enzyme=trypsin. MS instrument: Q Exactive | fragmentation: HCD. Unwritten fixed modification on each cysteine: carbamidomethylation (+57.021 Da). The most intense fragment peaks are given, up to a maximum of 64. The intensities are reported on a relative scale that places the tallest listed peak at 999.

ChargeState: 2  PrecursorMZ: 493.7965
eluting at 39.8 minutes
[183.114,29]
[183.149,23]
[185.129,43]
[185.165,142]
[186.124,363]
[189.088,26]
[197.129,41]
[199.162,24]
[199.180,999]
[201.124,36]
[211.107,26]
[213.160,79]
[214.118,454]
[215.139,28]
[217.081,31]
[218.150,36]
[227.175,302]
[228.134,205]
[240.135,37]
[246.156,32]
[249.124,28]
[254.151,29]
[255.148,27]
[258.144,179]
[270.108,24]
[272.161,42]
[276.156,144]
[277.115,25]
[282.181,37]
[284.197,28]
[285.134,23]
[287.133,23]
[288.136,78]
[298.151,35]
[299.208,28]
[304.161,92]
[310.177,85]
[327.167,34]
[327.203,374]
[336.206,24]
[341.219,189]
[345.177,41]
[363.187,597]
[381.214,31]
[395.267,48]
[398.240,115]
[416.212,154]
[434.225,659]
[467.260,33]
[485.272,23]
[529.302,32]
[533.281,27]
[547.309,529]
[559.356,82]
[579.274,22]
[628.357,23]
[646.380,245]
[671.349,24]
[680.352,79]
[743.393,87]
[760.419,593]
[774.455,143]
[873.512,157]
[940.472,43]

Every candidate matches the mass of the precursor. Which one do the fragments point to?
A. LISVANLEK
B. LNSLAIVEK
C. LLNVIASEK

C, LLNVIASEK. Matching b and y ions: 4 for A, 4 for B and 9 for C.

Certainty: 0.99
Fragment matches: {"185.129": "internal-IA", "185.165": "internal-VI-CO", "186.124": "internal-NV-CO", "189.088": "internal-SE-CO", "199.180": "a2", "213.160": "internal-VI", "214.118": "internal-NV", "217.081": "internal-SE", "227.175": "b2", "228.134": "internal-LN", "254.151": "internal-IAS-H2O", "258.144": "y2-H2O", "272.161": "internal-IAS", "276.156": "y2", "284.197": "internal-VIA", "327.203": "internal-LNV", "341.219": "b3", "345.177": "y3-H2O", "363.187": "y3", "398.240": "internal-NVIA", "416.212": "y4-H2O", "434.225": "y4", "529.302": "y5-H2O", "547.309": "y5", "646.380": "y6", "743.393": "y7-NH3", "760.419": "y7", "873.512": "y8"}